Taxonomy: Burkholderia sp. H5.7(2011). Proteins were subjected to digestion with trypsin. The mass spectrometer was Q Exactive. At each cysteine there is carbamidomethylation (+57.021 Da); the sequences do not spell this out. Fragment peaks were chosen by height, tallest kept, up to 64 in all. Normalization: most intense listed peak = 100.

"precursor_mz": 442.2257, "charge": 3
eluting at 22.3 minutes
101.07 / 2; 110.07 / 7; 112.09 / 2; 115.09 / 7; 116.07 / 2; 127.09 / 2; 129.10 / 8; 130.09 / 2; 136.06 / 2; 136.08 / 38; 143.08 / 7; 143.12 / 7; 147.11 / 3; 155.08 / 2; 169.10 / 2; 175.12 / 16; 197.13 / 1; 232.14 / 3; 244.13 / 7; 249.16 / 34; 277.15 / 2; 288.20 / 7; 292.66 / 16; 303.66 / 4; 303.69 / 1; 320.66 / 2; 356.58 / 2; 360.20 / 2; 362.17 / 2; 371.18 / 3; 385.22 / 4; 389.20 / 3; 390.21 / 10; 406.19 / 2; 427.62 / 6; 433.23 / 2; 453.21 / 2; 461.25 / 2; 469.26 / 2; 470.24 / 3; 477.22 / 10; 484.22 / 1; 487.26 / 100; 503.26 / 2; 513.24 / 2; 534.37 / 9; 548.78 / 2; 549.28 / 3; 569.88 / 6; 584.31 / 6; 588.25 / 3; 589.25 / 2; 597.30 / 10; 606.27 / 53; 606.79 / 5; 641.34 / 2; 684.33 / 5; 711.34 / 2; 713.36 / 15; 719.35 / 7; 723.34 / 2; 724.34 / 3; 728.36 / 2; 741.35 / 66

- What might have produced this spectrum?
  IDRPDSGPPGTGR
Reliability: very high

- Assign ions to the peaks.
  487.26 y5+ | 741.35 b7+ | 292.66 y6++ | 175.12 y1+ | 713.36 a7+ | 390.21 y4+ | 597.30 b5+ | 244.13 y5++ | 584.31 y6+ | 684.33 b6+ | 385.22 b3+ | 232.14 y2+ | 470.24 y5-NH3+ | 371.18 b7++ | 549.28 y11++ isotope | 711.34 y8-NH3+ | 641.34 y7+ | 155.08 internal GP | 469.26 y5-H2O+ | 362.17 b7-H2O++ | 723.34 b7-H2O+ | 548.78 y11++ | 112.09 imm R-NH3 | 728.36 y8+ | 127.09 internal GP-CO | 484.22 internal DRPD